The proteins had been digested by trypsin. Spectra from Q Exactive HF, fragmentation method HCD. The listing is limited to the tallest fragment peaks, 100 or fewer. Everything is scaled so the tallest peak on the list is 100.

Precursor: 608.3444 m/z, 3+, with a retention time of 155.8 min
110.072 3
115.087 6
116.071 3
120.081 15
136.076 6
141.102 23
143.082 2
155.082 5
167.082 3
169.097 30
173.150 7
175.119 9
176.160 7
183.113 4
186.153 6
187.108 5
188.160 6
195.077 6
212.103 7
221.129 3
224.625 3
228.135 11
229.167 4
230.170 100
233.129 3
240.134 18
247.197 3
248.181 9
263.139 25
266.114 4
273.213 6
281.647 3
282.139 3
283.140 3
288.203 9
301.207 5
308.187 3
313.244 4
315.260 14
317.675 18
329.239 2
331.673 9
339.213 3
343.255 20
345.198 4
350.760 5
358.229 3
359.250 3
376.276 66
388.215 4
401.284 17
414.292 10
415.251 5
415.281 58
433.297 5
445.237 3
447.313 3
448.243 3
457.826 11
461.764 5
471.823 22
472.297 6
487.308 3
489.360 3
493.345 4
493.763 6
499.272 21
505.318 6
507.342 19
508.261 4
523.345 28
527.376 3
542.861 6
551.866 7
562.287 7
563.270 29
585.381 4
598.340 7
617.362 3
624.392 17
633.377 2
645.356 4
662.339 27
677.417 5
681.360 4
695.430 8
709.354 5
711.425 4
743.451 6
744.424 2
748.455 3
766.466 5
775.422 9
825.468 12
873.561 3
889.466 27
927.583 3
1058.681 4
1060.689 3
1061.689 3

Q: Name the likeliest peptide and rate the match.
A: (tmt)-AM(ox)DVLNPAAATFK(tmt) (confidence 99%)

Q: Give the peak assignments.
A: 376.28 = y1, 523.35 = y2, 624.39 = y3, 695.43 = y4, 766.47 = y5, 301.21 = b1, 448.24 = b2, 563.27 = b3, 662.34 = b4, 775.42 = b5, 889.47 = b6, 359.25 = y1-NH3, 677.42 = y4-H2O, 339.21 = y4-H2O^2+, 748.46 = y5-H2O, 499.27 = b3-CH4SO, 598.34 = b4-CH4SO, 711.43 = b5-CH4SO, 825.47 = b6-CH4SO, 273.21 = a1, 240.13 = internal PAA, 283.14 = internal NPA, 120.08 = imm(F), 230.17 = whole tag

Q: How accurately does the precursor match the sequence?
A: Calc. m/z 608.3428, error +2.7 ppm.

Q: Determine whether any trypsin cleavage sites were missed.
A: No missed sites.

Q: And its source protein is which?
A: Large ribosomal subunit protein uL4 C-terminal domain-containing protein (EHUX00137_LOCUS35059, A0A7S3TA72), residues 333 to 345 (shared; other genes: 1).